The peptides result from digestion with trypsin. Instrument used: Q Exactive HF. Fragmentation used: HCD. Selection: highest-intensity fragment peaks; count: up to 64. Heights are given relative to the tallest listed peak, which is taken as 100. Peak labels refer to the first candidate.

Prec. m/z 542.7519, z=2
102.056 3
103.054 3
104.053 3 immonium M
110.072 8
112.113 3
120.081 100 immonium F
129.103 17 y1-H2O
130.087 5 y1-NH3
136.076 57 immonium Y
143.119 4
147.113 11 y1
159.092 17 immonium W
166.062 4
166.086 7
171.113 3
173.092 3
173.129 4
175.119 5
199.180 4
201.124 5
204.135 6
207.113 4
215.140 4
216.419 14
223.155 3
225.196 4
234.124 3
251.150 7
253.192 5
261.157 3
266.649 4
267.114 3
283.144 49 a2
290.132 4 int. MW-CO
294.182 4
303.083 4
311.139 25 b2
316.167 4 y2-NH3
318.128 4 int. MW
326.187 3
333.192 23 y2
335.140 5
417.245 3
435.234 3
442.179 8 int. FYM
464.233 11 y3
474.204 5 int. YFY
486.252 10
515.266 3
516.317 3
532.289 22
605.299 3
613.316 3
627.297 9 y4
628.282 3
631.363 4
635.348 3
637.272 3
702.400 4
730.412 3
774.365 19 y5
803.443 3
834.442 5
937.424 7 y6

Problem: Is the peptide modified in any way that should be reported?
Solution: No, there is none to report.

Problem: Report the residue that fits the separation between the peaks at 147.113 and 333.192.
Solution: gap=186.079; residue=tryptophan (W); residue mass=186.079

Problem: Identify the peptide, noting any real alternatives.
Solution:
#1 FYFYMWK - almost certain

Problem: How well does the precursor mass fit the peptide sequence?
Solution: Theoretical m/z = 542.7517, thus error = +0.4 ppm.

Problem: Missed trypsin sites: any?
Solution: No, none.

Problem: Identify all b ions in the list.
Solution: b2.